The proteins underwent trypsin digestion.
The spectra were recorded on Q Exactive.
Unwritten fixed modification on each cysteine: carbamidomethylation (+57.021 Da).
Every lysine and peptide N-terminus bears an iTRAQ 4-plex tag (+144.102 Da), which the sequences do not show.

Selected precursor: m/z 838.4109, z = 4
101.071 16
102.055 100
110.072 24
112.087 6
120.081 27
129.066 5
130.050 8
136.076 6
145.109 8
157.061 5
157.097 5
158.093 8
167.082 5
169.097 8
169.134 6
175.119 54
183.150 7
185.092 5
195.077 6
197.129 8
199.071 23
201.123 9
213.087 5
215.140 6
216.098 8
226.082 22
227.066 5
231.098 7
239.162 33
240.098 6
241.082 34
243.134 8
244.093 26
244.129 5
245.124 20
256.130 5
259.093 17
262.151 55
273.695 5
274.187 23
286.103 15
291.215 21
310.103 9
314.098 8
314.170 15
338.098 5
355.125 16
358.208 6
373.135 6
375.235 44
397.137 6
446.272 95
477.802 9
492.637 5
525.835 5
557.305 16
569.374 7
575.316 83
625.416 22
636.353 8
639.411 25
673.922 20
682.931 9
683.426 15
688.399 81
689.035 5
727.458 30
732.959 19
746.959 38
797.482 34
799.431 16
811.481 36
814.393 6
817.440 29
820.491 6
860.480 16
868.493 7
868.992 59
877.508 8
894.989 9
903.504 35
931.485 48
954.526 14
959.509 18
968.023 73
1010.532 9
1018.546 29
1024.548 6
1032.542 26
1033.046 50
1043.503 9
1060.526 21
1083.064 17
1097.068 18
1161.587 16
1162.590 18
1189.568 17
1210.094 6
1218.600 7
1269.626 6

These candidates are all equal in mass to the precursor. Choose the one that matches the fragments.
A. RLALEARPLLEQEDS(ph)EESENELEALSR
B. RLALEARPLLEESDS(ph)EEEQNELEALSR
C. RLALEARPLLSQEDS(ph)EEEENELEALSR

The answer is C. How many b and y ions does each candidate match? 12 for A, 11 for B and 17 for C.

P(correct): 0.99
Labelled peaks:
y1+ 175.119
y2+ 262.151
y3+ 375.235
y4+ 446.272
y5+ 575.316
y6+ 688.399
y7+ 817.440
y8+ 931.485
y9+ 1060.526
y10+ 1189.568
b5+ 727.458
b7++ 477.802
b10++ 639.411
b11++ 682.931
b12++ 746.959
b13++ 811.481
b14++ 868.992
y1-NH3+ 158.093
y2-NH3+ 245.124
y3-NH3+ 358.208
y5-H2O+ 557.305
y7-H2O+ 799.431
y9-NH3+ 1043.503
b11-H2O++ 673.922
b14-NH3++ 860.480
b15-H3PO4++ 903.504
b16-H3PO4++ 968.023
b17-H3PO4++ 1032.542
b18-H3PO4++ 1097.068
b19-H3PO4++ 1161.587
b20-H3PO4++ 1218.600
internal LS 201.123
internal LE-CO 215.140
internal SQ 216.098
internal EN-H2O 226.082
internal EE-CO 231.098
internal EE-H2O 241.082
internal LE 243.134
internal EN 244.093
internal EE 259.093
internal ALE 314.170
internal QED-H2O 355.125
internal QED 373.135
imm. Q 101.071
imm. E 102.055
imm. R-NH3 112.087
whole tag 145.109
b17-H3PO4++ 13C 1033.046